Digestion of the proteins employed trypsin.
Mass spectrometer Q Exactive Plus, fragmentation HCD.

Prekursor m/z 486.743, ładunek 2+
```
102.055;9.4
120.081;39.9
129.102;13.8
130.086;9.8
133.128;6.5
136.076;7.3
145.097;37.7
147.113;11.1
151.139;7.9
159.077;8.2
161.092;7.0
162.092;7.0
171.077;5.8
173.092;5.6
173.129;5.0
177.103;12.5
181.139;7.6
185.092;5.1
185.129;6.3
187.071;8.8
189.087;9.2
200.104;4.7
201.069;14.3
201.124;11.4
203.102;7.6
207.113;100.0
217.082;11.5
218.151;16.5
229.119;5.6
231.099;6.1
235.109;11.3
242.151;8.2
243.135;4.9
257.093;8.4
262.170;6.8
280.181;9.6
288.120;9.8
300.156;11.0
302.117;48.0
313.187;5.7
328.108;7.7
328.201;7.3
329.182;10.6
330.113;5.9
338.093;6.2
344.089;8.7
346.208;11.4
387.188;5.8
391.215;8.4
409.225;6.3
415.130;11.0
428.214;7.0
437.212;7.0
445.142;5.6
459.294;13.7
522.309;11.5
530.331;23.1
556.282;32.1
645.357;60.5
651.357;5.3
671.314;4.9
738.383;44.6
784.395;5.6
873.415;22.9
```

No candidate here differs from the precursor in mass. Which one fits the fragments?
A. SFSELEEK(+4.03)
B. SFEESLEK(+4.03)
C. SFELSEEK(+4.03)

A, namely SFSELEEK(+4.03).

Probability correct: 99%
Assignments:
102.055 imm E
120.081 imm F
133.128 y(1)-H2O+
151.139 y(1)+
207.113 a(2)+
235.109 b(2)+
262.170 y(2)-H2O+
280.181 y(2)+
391.215 y(3)-H2O+
409.225 y(3)+
522.309 y(4)+
651.357 y(5)+
738.383 y(6)+